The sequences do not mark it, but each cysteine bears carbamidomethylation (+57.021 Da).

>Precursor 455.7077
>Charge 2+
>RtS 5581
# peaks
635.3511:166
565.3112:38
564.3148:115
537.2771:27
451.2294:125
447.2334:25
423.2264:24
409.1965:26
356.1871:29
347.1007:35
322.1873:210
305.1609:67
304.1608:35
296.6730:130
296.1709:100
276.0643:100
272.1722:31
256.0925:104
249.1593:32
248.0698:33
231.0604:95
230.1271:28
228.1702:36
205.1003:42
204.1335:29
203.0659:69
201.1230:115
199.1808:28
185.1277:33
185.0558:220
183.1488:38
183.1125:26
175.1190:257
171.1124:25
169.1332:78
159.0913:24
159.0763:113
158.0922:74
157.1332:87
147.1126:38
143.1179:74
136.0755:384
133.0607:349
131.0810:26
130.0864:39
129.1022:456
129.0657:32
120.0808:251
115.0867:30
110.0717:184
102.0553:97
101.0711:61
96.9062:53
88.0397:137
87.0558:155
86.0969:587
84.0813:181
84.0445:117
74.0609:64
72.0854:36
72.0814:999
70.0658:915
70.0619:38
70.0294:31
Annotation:
175.1190,y1+
322.1873,y2+
451.2294,y3+
564.3148,y4+
635.3511,y5+
276.0643,b2+
347.1007,b3+
158.0922,y1-NH3+
305.1609,y2-NH3+
88.0397,a1+
248.0698,a2+
84.0445,immonium E-H2O
86.0969,immonium L/I
102.0553,immonium E
120.0808,immonium F
Hits:
1) DCAIEFR	98%
Calculated monoisotopic mass: 909.4015 Da | Mass error: -0.7 ppm | Cleavages seen: 5 of 6

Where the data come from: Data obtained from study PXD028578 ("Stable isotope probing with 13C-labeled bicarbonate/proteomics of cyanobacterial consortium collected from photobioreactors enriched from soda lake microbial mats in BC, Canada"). Experimental condition: organism: cyanobacterial consortium (Candidatus Phormidium alkaliphilum with heterotrophic bacteria); material: cell pellet; treatment: 13C-bicarbonate (2% 13C); setting: stirred photobioreactor, 16:8 h light:dark. Proteolysis: trypsin. MS2 spectra: HCD, acquired on Q Exactive.